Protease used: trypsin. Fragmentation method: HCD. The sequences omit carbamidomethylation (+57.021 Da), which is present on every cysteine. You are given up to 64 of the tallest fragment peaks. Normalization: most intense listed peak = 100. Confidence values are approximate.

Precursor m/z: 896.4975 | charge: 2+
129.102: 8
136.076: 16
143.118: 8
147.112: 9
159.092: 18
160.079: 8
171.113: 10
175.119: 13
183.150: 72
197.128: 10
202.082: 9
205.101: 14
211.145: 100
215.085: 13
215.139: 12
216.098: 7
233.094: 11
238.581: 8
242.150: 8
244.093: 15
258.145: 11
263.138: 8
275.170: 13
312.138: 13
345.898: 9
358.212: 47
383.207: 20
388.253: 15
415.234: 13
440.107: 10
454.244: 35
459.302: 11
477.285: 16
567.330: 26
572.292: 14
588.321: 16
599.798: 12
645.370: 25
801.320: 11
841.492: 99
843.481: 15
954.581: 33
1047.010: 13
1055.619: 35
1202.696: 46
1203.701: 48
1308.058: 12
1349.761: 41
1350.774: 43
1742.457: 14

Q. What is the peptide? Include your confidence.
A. MTPLFFTLPVWALQK
ID confidence: 0.99

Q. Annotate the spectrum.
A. 129.102: y1-H2O; 147.112: y1; 159.092: imm. W; 205.101: a2; 215.085: b2-H2O; 233.094: b2; 258.145: y2-NH3; 275.170: y2; 312.138: b3-H2O; 358.212: int PLF; 383.207: int PVW; 388.253: y3; 454.244: int PVWA; 567.330: int PVWAL; 572.292: b5-H2O; 645.370: y5; 841.492: y7; 954.581: y8; 1055.619: y9; 1202.696: y10; 1203.701: y10 isotope; 1349.761: y11; 1350.774: y11 isotope